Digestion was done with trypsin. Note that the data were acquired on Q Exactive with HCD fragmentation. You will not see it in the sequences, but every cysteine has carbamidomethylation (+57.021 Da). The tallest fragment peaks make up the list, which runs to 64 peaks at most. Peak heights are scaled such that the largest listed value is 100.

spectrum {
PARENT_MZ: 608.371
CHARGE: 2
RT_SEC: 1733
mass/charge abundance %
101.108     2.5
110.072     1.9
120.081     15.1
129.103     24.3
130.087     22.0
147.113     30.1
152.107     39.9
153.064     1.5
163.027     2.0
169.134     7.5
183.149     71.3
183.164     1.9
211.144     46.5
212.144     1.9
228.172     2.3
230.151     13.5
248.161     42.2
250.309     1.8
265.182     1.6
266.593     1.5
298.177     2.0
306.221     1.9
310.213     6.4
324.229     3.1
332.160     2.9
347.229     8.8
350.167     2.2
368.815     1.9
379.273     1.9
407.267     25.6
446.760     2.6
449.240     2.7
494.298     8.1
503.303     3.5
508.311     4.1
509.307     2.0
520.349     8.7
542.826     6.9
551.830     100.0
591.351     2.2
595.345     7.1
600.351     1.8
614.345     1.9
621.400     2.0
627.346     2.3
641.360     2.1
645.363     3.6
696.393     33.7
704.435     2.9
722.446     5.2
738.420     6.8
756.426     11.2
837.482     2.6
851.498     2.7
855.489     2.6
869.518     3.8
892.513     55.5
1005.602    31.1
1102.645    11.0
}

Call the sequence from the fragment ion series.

In neutral form, the 2+ precursor at m/z 608.371 has a mass of 1214.727 Da.

y fragments, read from the C-terminus, starting with one water and one proton (19.018):
y1 147.113: +128.095 = K
y2 248.161: +101.048 = T
y3 347.229: +99.068 = V
y4 494.298: +147.069 = F
y5 595.345: +101.047 = T
y6 696.393: +101.048 = T
y ion 892.513: +196.120 = possibly P + V (order not shown)
y ion 1005.602: +113.089 = L/I
y ion 1102.645: +97.043 = P
From the final y ion to the full peptide (MH+): 113.09 = L/I

Starting from a proton (1.007), the b series reads from the N-terminus:
b2 211.144: +210.137 = possibly L/I + P (order not shown)
b3 324.229: +113.085 = L/I
b ion 520.349: +196.120 = possibly P + V (order not shown)
b ion 621.400: +101.051 = T
b ion 722.446: +101.046 = T
b ion 869.518: +147.072 = F
Delta (MH+ - H2O - last b): 328.21 = a stretch that the mass alone does not identify

Putting the steps together: LPL[196.120]TTFVTK. This is not a full sequence. Leu and Ile weigh the same, so both are written L.

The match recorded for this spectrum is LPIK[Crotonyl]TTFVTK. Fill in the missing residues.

196.120 Da is K[Crotonyl], whose residues add up to 196.121.
Whole peptide: calculated 1214.727 Da, measured 1214.727.

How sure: 99%
Explained peaks: 147.113 -> y1; 248.161 -> y2; 347.229 -> y3; 494.298 -> y4; 595.345 -> y5; 298.177 -> y5++; 696.393 -> y6; 892.513 -> y7; 446.760 -> y7++; 1005.602 -> y8; 503.303 -> y8++; 1102.645 -> y9; 551.830 -> y9++; 211.144 -> b2; 324.229 -> b3; 520.349 -> b4; 621.400 -> b5; 722.446 -> b6; 869.518 -> b7; 129.103 -> y1-H2O; 130.087 -> y1-NH3; 230.151 -> y2-H2O; 542.826 -> y9-H2O++; 306.221 -> b3-H2O; 704.435 -> b6-H2O; 851.498 -> b7-H2O; 183.149 -> a2; 310.213 -> internal IK[Crotonyl]; 407.267 -> internal PIK[Crotonyl]; 449.240 -> internal TTFV; 508.311 -> internal PIK[Crotonyl]T; 756.426 -> internal PIK[Crotonyl]TTF; 101.108 -> imm. K; 120.081 -> imm. F